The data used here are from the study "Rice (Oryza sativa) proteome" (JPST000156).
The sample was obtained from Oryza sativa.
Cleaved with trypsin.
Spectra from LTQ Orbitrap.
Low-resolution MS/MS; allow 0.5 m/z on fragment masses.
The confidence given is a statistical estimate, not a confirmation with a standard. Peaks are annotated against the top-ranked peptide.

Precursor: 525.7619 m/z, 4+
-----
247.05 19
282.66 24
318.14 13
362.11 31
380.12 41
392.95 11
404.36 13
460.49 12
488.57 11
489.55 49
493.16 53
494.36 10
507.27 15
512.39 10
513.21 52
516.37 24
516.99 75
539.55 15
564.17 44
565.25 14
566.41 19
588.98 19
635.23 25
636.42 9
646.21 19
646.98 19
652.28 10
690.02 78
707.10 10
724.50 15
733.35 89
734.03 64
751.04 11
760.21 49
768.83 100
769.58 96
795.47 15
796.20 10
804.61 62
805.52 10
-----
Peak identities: 247.05 = b4²⁺, 282.66 = b5²⁺, 318.14 = b6²⁺, 362.11 = b3-H2O or b7²⁺, 380.12 = b3, 392.95 = y11³⁺, 404.36 = y4, 460.49 = y13³⁺, 489.55 = y14³⁺, 493.16 = b4, 494.36 = b4 isotope, 512.39 = b10²⁺, 513.21 = y15³⁺, 539.55 = y10²⁺, 564.17 = b5, 565.25 = b5 isotope, 566.41 = b16³⁺, 588.98 = y11²⁺, 635.23 = b6, 636.42 = b6 isotope, 646.21 = y12²⁺, 690.02 = y13²⁺, 733.35 = y14²⁺, 768.83 = y15²⁺, 795.47 = y16-H2O²⁺, 804.61 = y16²⁺
Proposed peptides:
* HNQLAASSDVHGINHDTGVK [0.99]
Chemical formula: C87H138N30O31 | Theoretical neutral mass: 2099.0144 Da | Bonds covered: 9 of 19 | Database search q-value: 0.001 | Neutral mass: 2099.018 Da | Order taken from the database: H1-Q3, H11-D16, T17-K20